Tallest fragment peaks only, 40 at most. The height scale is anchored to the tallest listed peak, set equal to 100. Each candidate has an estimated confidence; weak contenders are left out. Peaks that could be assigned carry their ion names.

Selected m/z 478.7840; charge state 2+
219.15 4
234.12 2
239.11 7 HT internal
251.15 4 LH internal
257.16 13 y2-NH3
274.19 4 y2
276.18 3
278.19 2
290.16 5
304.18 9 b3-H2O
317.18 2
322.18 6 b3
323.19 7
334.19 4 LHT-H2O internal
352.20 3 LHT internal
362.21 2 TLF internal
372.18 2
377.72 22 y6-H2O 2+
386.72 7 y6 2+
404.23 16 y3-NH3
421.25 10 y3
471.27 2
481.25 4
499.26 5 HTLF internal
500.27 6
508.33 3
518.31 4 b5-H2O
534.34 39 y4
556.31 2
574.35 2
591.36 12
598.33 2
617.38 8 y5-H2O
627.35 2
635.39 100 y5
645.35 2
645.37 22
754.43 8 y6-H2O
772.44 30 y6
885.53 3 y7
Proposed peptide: ALHTLFVR
Confidence: very strong, 99%
Chemical formula: C45H73N13O10
Calculated mass: 955.5603 Da
Mass error: -7.2 ppm
Intensity explained: 78%
Backbone bonds with an ion: 6 of 7
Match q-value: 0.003
Precursor neutral mass: 955.553 Da
Peptide ends: one end was not made by the enzyme

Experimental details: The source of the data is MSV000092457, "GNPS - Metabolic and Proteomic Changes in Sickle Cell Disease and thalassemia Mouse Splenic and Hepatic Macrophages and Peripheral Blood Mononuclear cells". organism=Mus musculus. Sample conditions: material: spleen macrophages; health: beta-thalassemia; genotype: Hbbth3/+ (heterozygous beta1/beta2 globin deletion). Digested with trypsin. Spectra from timsTOF Pro 2.